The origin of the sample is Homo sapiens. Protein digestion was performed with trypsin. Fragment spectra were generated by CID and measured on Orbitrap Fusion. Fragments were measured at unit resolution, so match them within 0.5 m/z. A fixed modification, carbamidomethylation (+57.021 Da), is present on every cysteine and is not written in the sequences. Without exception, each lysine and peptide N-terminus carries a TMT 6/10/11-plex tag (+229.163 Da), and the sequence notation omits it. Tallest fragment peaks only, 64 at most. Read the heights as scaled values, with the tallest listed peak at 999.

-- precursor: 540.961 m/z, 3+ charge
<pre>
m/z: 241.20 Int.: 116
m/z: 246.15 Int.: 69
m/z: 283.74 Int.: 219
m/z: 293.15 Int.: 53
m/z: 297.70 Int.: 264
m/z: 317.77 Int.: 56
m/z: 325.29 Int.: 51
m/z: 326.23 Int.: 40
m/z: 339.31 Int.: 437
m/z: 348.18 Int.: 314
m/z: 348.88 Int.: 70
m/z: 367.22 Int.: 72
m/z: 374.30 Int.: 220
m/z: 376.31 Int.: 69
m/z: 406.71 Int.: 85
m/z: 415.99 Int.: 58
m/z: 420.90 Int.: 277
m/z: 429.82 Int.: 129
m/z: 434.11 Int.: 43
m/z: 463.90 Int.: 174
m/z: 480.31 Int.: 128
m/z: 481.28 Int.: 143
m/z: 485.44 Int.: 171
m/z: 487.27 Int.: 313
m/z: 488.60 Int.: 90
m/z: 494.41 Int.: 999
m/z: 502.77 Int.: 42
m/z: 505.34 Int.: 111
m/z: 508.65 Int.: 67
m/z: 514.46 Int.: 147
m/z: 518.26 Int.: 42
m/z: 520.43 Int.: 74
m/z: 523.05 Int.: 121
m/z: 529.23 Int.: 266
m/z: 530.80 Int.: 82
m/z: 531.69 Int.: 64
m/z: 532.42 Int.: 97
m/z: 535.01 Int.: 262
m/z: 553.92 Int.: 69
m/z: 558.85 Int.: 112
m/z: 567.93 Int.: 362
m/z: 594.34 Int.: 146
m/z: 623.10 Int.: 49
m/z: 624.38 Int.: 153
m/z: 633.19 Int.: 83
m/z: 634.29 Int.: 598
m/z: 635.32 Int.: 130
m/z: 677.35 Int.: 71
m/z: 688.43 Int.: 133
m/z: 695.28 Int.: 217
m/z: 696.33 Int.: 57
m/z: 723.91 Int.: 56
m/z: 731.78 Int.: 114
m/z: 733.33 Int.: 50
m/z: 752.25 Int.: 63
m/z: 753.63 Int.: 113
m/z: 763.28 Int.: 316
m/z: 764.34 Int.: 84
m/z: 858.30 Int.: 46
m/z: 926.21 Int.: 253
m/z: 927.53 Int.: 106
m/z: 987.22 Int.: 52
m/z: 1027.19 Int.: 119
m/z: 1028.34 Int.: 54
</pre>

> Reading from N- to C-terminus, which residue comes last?
Arginine, written R.

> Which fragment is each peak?
| m/z | ion |
|---|---|
| 246.15 | y2 +AR |
| 374.30 | y3 +Q |
| 487.27 | y4 +L |
| 634.29 | y5 +F |
| 317.77 | y5++ |
| 763.28 | y6 +E |
| 463.90 | y7++ +Y |
| 514.46 | y8++ +T |
| 367.22 | b1 +H |
| 481.28 | b2 +N |
| 241.20 | b2++ |
| 594.34 | b3 +L |
| 297.70 | b3++ |
| 695.28 | b4 +T |
| 348.18 | b4++ |
| 858.30 | b5 +Y |
| 429.82 | b5++ |
| 494.41 | b6++ +E |
| 567.93 | b7++ +F |
| 624.38 | b8++ +L |
| 688.43 | b9++ +Q |
| 723.91 | b10++ +A |
| 505.34 | y8-H2O++ |
| 677.35 | b4-H2O |
| 420.90 | b5-H2O++ |
| 485.44 | b6-H2O++ |
| 558.85 | b7-H2O++ |
| 339.31 | a1 |
| 535.01 | precursor-H2O+++ |
| 635.32 | y5 isotope |
| 696.33 | b4 isotope |
| 764.34 | y6 isotope |

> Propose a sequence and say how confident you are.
{"HNLTYEFLQAR": 0.99}

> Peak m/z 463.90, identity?
m/z 463.90 is identified as y7++, representing the last 7 residues (YEFLQAR), charge 2+.

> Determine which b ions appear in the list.
b1, b2, b3, b4, b5, b6, b7, b8, b9 and b10.

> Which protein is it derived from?
H(+)/Cl(-) exchange transporter 6 (CLCN6, P51797), residues 851 to 861.

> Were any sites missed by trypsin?
Zero.